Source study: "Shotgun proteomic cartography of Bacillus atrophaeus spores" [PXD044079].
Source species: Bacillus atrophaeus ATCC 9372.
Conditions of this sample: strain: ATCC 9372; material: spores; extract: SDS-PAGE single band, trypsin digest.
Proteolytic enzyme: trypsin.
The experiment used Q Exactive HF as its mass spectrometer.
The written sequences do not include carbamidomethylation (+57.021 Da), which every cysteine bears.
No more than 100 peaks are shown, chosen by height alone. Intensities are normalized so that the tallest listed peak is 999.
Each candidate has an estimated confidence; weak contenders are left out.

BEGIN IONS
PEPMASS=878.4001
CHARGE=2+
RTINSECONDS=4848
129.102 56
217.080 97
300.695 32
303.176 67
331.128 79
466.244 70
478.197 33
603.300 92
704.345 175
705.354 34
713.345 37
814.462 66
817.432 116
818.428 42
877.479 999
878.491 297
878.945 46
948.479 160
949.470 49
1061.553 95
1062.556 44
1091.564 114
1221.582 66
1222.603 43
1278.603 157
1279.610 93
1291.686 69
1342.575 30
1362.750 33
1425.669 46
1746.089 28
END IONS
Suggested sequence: SENFGCLMITHYQR
Match confidence: secure
Modified residues: only the fixed ones; Theoretical neutral mass: 1754.7869 Da; Share of listed intensity explained: 45%; Backbone bonds with an ion: 11 of 13; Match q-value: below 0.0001; Protein match: YurY (BATR1942_14270, A0ABN3ZCF9); Position in protein: 195-208; Species: Bacillus atrophaeus; Observed mass: 1754.786 Da
Ion assignments: 217.080 is b2; 303.176 is y2; 331.128 is b3; 466.244 is y3; 478.197 is b4; 603.300 is y4; 704.345 is y5; 705.354 is y5 iso1; 713.345 is y11^2; 817.432 is y6; 818.428 is y6 iso1; 948.479 is y7; 1061.553 is y8; 1062.556 is y8 iso1; 1221.582 is y9; 1278.603 is y10; 1279.610 is y10 iso1; 1425.669 is y11